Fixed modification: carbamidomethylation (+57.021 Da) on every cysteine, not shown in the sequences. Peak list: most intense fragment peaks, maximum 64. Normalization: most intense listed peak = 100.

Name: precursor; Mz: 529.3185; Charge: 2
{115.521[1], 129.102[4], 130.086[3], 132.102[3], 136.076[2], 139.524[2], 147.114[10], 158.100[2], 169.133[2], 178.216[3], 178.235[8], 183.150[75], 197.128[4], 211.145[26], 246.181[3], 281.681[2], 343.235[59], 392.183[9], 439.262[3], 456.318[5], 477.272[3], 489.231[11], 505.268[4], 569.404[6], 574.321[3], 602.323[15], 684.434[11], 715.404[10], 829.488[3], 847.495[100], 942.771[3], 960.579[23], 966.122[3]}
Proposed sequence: PIYDLIPVK, probability 99%
Precursor mass error: +0.5 ppm | Matched intensity: 92% | Bond coverage: 8 of 8 | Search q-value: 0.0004 | Specificity: one end was not made by the enzyme | Stretches of unproven order: none
Explained peaks:
m/z 147.114: y1
m/z 246.181: y2
m/z 343.235: y3
m/z 456.318: y4
m/z 569.404: y5
m/z 684.434: y6
m/z 847.495: y7
m/z 960.579: y8
m/z 211.145: b2
m/z 489.231: b4
m/z 602.323: b5
m/z 715.404: b6
m/z 129.102: y1-H2O
m/z 130.086: y1-NH3
m/z 829.488: y7-H2O
m/z 183.150: a2
m/z 574.321: a5
m/z 169.133: int PV-CO
m/z 197.128: int PV
m/z 392.183: int IYD
m/z 505.268: int IYDL
m/z 136.076: immonium Y

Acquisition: The protease here was trypsin. The spectra come from Orbitrap Fusion Lumos, and fragmentation was by HCD.